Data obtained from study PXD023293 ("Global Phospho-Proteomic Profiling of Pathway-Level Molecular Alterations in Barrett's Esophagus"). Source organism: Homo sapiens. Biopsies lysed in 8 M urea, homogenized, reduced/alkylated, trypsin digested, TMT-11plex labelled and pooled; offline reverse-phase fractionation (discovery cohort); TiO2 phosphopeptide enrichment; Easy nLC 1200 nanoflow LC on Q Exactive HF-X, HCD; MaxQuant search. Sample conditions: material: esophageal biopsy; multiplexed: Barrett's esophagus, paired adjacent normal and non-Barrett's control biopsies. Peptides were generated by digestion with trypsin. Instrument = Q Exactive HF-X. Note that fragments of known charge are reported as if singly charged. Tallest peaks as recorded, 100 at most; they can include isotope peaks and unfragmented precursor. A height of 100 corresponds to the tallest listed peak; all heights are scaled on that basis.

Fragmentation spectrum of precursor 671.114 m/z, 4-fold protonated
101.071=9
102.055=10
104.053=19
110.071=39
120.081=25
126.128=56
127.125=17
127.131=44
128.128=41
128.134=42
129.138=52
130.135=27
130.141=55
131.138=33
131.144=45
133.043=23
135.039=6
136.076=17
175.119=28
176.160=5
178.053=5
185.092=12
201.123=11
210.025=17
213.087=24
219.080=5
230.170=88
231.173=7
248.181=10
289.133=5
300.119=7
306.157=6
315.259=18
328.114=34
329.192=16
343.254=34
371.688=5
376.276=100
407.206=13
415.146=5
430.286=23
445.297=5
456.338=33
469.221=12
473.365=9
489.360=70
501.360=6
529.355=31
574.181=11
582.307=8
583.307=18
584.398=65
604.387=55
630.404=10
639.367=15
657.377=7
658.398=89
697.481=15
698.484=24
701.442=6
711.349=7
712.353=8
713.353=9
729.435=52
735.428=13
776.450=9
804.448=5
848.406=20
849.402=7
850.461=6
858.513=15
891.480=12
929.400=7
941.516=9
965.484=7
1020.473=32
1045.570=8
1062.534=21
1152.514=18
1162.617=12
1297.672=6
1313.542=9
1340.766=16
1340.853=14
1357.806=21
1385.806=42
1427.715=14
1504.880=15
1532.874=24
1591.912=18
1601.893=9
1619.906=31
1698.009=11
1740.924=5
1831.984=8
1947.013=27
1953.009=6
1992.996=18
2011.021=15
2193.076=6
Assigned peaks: imm. E (102.055); imm. M (104.053); imm. F (120.081); reporter ion (126.128); reporter ion (127.125); reporter ion (127.131); reporter ion (128.128); reporter ion (128.134); reporter ion (129.138); reporter ion (130.135); reporter ion (130.141); reporter ion (131.138); reporter ion (131.144); internal SP (185.092); internal PD (213.087); whole tag (230.170); whole tag M+1 (231.173); internal PDS (300.119); a1 (315.259); internal PDD (328.114); b1 (343.254); y1 (376.276); internal SPDD (415.146); b2 (430.286); internal SK[+229.1629] (445.297); y2 (489.360); a3 (501.360); b3 (529.355); internal PDDMD (574.181); y3 (604.387); a4 (630.404); internal PDSK[+229.1629] (657.377); b4 (658.398); a5 (701.442); b5 (729.435); y4 (735.428); internal PDSK[+229.1629]F (804.448); y5 (850.461); internal PDSK[+229.1629]FS (891.480); b7 (941.516); y6 (965.484); y7 (1062.534); a9 (1357.806); b9 (1385.806); a10 (1504.880); b10 (1532.874); a11 (1591.912); b11-18 (1601.893); b11 (1619.906); y11 (1740.924); b13 (1831.984); b14 (1947.013); y13 (1953.009); b16 (2193.076)
Top hit: [+229.1629]-LSVEAPDSK[+229.1629]FSPDDMDLK[+229.1629], 99%
Theoretical neutral mass: 2680.4238 Da; Cleavages seen: 15 of 17; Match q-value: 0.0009; Protein match: V-set and immunoglobulin domain-containing protein 10-like (VSIG10L, Q86VR7); Residues: 154-171; Protein's organism: Homo sapiens; Precursor neutral mass: 2680.427 Da; Residues whose order the peaks leave open: P6-D7, S8-K9